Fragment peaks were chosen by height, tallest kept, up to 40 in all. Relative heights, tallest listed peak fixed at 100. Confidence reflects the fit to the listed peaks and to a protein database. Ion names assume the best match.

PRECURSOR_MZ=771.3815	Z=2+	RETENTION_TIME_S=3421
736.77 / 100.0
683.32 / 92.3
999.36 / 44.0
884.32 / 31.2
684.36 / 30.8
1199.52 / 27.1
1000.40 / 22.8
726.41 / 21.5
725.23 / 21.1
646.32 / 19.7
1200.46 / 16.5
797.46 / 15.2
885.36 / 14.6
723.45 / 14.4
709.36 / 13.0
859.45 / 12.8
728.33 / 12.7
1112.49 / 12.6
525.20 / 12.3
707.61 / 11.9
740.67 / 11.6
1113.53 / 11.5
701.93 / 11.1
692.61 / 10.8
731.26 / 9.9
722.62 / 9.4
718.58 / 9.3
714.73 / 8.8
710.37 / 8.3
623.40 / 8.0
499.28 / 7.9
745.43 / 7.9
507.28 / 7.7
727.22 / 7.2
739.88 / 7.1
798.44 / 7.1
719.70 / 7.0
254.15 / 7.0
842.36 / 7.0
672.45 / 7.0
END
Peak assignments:
y4 499.28
y6 +PS 683.32
y7 +N 797.46
y8 +S 884.32
y9 +D 999.36
y10 +L 1112.49
y11 +S 1199.52
y13 2+ +LA 692.61
b8 745.43
b9 +N 859.45
b3-H2O 254.15
b6-H2O 525.20
b9-NH3 842.36
y6 13C 684.36
y7 13C 798.44
y8 13C 885.36
y9 13C 1000.40
y11 13C 1200.46
Plausible peptides: {"ASLASLDSNPSTNEK(+8)": "99%"}
PTMs: a heavy SILAC label on K15
Elemental formula: C56[13C]6H104N16[15N]2O27
Theoretical neutral mass: 1540.7460 Da
Precursor error: +1.6 ppm
Source protein: Dedicator of cytokinesis protein 10 (DOCK10, Q96BY6)
Organism: Homo sapiens
Observed mass: 1540.748 Da
Residues whose order the peaks leave open: A1-S2, L3-A4, P10-S11, T12-K15

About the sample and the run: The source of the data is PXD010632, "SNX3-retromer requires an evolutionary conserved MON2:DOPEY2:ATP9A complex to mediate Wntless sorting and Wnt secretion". The sample under study is from Homo sapiens. Sample conditions: strain: RPE-1; material: cell lysate; extract: GFP nanotrap immunoprecipitation; silac channels: GFP (light), GFP-SNX3 (medium), GFP-SNX12 (heavy). Proteins were proteolysed with trypsin. Measured on LTQ Orbitrap Velos (CID). Fragment masses are of low resolution, good to about 0.5 m/z.